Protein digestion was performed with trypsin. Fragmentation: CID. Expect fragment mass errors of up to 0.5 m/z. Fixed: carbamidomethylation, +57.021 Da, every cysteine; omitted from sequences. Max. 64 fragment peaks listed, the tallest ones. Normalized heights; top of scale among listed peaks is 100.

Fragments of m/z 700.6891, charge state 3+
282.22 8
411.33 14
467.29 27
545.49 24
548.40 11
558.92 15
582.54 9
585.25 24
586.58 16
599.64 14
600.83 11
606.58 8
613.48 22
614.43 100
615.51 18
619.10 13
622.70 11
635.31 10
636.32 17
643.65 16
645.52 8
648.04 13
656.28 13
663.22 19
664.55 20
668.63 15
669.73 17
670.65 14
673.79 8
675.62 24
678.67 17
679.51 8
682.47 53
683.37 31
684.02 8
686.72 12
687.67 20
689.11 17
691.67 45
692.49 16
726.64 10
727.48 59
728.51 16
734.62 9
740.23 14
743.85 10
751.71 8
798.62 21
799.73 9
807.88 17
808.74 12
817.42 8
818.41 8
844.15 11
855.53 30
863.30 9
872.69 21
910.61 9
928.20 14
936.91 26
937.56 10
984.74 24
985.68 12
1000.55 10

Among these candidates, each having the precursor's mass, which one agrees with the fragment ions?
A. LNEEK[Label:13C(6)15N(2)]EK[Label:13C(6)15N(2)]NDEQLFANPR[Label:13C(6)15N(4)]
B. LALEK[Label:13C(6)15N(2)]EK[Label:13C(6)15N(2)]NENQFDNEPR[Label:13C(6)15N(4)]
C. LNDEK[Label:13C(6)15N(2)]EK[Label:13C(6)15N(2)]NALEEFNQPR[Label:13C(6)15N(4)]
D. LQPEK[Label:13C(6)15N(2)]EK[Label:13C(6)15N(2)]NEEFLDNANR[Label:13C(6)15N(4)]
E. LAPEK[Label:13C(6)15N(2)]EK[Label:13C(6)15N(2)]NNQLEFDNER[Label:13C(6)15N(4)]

The answer is A. The number of matched b and y ions is 17 for A, 4 for B, 5 for C, 5 for D and 3 for E.

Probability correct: 0.99
Assigned peaks: 282.22 -> y2 | 467.29 -> y4 | 614.43 -> y5 | 727.48 -> y6 | 855.53 -> y7 | 675.62 -> y11++ | 740.23 -> y12++ | 872.69 -> y14++ | 558.92 -> b9++ | 687.67 -> b11++ | 743.85 -> b12++ | 817.42 -> b13++ | 615.51 -> y5 isotope | 728.51 -> y6 isotope